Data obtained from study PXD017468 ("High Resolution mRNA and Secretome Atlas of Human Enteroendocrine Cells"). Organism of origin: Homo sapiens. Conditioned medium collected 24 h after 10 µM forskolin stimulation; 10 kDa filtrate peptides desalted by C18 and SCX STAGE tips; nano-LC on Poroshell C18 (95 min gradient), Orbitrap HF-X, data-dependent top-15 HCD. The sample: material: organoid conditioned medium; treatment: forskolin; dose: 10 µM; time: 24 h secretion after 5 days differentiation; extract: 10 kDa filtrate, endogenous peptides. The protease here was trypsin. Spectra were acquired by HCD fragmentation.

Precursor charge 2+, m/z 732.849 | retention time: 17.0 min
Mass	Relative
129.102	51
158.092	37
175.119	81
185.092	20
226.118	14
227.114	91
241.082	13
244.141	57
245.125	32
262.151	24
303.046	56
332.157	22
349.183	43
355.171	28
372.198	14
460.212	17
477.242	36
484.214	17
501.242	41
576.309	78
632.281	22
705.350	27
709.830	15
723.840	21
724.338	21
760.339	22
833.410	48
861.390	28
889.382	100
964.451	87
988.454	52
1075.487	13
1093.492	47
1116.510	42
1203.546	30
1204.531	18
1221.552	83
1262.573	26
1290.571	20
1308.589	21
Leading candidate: SRQEMQEVQSSR
How sure: high
Runners-up: nothing close
PTMs: none | Matched intensity: 87% | Backbone bonds with an ion: 10 of 11 | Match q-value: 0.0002 | From protein: Heterogeneous nuclear ribonucleoproteins A2/B1 (HNRNPA2B1, P22626) | Termini: one end was not made by the enzyme | Order not shown by the fragments: S1-R2
Peaks accounted for:
y1-NH3 158.092
y1 175.119
b2-NH3 227.114
b2 244.141
y2-NH3 245.125
y2 262.151
y3-NH3 332.157
y3 349.183
b3-NH3 355.171
b3 372.198
y4-NH3 460.212
y4 477.242
b4-NH3 484.214
b4 501.242
y5 576.309
b5 632.281
y6 705.350
parent-H2O++ 723.840
parent-NH3++ 724.338
b6 760.339
y7 833.410
a7 861.390
b7 889.382
y8 964.451
b8 988.454
y9-H2O 1075.487
y9 1093.492
b9 1116.510
b10 1203.546
y10-NH3 1204.531
y10 1221.552
a11 1262.573
b11 1290.571